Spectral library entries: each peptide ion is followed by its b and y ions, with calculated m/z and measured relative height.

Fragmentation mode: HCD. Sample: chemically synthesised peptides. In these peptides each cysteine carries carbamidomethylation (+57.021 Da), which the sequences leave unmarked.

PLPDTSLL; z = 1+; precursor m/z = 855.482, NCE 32
211.144 24 b2
245.186 6 y2
308.197 1 b3
332.218 2 y3
423.224 9 b4
433.266 4 y4
524.271 6 b5
611.304 11 b6
645.345 100 y6
724.388 9 b7
758.429 10 y7

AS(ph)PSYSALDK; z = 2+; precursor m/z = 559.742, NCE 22
147.113 10 y1
239.043 45 b2
262.140 7 y2
375.224 3 y3
440.724 100 y8^2
446.261 4 y4
533.293 18 y5
696.356 16 y6
783.388 26 y7
880.441 69 y8

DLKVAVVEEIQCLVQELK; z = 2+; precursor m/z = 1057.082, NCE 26
147.113 5 y1
260.197 11 y2
357.213 14 b3
389.239 14 y3
456.282 49 b4
517.298 34 y4
527.319 34 b5
616.366 11 y5
626.387 51 b6
725.456 35 b7
729.451 11 y6
749.403 5 b13^2
854.498 17 b8
889.481 25 y7
927.487 11 b16^2
943.027 23 y16^2
983.541 14 b9
984.030 5 b17^2
999.569 40 y17^2
1017.540 34 y8
1096.625 23 b10
1130.624 23 y9
1224.683 11 b11
1259.666 28 y10
1388.709 85 y11
1487.777 100 y12
1497.798 15 b13
1586.846 48 y13
1596.867 29 b14
1657.883 72 y14
1756.951 25 y15
1853.968 5 b16

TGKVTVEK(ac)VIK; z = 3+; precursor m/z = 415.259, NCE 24
147.113 26 y1
159.076 4 b2
244.147 6 b5^2
260.197 23 y2
265.189 5 y4^2
287.171 6 b3
293.682 4 b6^2
329.710 6 y5^2
358.203 3 b7^2
359.265 20 y3
379.245 6 y6^2
386.240 11 b4
443.256 12 b8^2
479.303 2 y8^2
487.287 47 b5
492.790 3 b9^2
529.371 57 y4
543.350 9 y9^2
571.861 53 y10^2
586.356 20 b6
658.413 100 y5
715.398 5 b7
757.482 14 y6
858.529 12 y7
885.504 7 b8
957.598 11 y8
984.572 5 b9

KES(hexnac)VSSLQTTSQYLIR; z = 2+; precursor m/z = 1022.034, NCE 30
175.119 34 y1
258.145 24 b2
288.203 10 y2
401.287 16 y3
564.350 14 y4
692.409 8 y5
748.409 3 y13^2
779.441 28 y6
880.489 39 y7
981.536 84 y8
1062.531 3 b8
1109.595 100 y9
1222.679 34 y10
1309.711 50 y11
1396.743 72 y12
1495.812 8 y13
1785.923 2 y14

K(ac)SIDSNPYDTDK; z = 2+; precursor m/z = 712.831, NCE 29
147.113 8 y1
258.145 66 b2
262.140 10 y2
363.187 23 y3
371.229 25 b3
478.214 25 y4
486.256 23 b4
573.288 4 b5
641.278 7 y5
687.331 10 b6
738.330 100 y6
852.373 22 y7
939.405 53 y8
947.447 2 b8
1054.432 93 y9
1062.474 2 b9
1167.516 85 y10
1254.548 59 y11
1278.548 1 b11

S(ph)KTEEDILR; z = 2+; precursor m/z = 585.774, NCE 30
175.119 17 y1
288.203 4 y2
296.101 4 b2
401.287 25 y3
502.275 4 y8^2
516.314 13 y4
645.357 28 y5
774.399 74 y6
875.447 100 y7

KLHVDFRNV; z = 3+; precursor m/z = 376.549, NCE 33
118.086 7 y1
190.126 3 b3^2
232.129 4 y2
242.186 4 b2
297.174 2 b5^2
379.245 24 b3
388.230 17 y3
443.730 41 y7^2
500.272 14 y8^2
505.780 2 b8^2
535.299 100 y4
650.326 93 y5
749.394 32 y6
886.453 2 y7

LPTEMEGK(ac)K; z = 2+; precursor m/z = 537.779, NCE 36
147.113 24 y1
211.144 15 b2
317.218 14 y2
374.240 40 y3
481.237 86 y8^2
503.282 22 y4
634.323 47 y5
763.365 48 y6
864.413 100 y7
961.466 34 y8

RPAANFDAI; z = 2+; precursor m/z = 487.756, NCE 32
132.102 32 y1
203.139 15 y2
254.161 4 b2
255.643 2 b5^2
325.198 5 b3
329.177 2 b6^2
386.690 5 b7^2
396.235 9 b4
422.209 1 b8^2
510.278 43 b5
657.347 13 b6
772.374 100 b7
843.411 30 b8

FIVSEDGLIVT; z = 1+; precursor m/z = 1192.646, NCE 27
219.134 1 y2
261.160 21 b2
360.228 17 b3
447.260 7 b4
576.303 7 b5
691.330 17 b6
746.393 3 y7
748.351 51 b7
833.425 51 y8
861.435 100 b8
932.494 3 y9
974.519 50 b9
1045.578 2 y10
1073.588 13 b10

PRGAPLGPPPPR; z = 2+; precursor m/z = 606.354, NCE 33
175.119 43 y1
254.161 63 b2
272.172 9 y2
325.193 13 b7^2
369.224 15 y3
373.719 45 b8^2
382.220 17 b4
415.748 11 y8^2
422.245 31 b9^2
466.277 9 y4
470.772 21 b10^2
557.828 21 y11^2
563.330 35 y5
620.352 34 y6
649.378 75 b7
746.431 23 b8
830.488 61 y8
843.484 13 b9
901.525 14 y9
958.547 100 y10
1037.589 12 b11

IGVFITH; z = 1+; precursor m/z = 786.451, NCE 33
156.077 100 y1
171.113 7 b2
257.124 74 y2
270.181 32 b3
370.208 16 y3
417.250 34 b4
517.277 17 y4
530.334 5 b5
616.345 4 y5
631.381 5 b6
673.367 6 y6